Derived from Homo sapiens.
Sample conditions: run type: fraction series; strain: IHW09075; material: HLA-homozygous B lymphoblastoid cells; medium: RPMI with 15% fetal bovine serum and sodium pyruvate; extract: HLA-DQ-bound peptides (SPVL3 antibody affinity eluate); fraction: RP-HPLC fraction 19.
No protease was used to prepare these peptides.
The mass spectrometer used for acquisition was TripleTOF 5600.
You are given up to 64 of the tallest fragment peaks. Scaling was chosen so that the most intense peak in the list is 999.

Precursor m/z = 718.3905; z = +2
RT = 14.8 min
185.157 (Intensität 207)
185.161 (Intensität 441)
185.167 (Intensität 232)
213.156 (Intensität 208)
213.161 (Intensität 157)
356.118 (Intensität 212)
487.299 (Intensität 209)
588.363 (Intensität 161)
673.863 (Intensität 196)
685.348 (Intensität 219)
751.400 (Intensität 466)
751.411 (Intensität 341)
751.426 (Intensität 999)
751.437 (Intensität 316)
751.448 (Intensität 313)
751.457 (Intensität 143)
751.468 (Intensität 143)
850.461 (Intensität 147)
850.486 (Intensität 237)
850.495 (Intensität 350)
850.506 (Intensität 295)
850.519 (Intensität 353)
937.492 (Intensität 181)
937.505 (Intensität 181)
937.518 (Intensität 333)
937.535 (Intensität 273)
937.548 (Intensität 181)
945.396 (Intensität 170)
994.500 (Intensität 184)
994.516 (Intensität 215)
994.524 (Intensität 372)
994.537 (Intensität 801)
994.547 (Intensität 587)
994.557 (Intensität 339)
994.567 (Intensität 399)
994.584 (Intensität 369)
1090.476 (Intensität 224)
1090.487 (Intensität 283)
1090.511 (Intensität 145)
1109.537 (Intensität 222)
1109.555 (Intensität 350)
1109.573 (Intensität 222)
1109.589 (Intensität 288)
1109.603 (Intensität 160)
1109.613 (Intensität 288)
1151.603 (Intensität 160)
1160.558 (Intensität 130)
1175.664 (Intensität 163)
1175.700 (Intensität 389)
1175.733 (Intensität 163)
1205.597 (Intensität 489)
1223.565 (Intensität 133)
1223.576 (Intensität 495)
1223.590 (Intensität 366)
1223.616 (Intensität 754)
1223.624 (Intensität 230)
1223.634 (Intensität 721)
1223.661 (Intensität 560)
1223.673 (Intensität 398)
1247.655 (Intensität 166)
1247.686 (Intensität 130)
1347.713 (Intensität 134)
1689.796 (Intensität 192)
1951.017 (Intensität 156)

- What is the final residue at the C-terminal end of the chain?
  Residue: alanine (A).

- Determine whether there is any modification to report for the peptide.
  None to report.

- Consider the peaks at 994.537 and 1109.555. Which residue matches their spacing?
  The gap is 115.018, which matches aspartate (D), residue mass 115.027.

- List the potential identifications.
  VLNDGSVYTARAVA
Confidence: near certain, 99%
Alternatives: none in contention

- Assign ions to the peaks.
  487.299	y5
588.363	y6 +T
751.411	y7 +Y
850.486	y8 +V
937.505	y9 +S
994.537	y10 +G
1109.555	y11 +D
1223.590	y12 +N
213.161	b2 +VL
685.348	b7
1247.655	b12
673.863	b13^2 +V
1205.597	y12-H2O
185.167	a2

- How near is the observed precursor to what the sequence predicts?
  The error is +13.7 ppm, given a calculated m/z of 718.3806.

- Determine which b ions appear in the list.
  b2, b7, b12 and b13.

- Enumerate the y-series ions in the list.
  y5, y6, y7, y8, y9, y10, y11 and y12.

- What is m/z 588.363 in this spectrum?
  The peak at m/z 588.363 comes from y6, that is, the last 6 residues (TARAVA), charge 1+.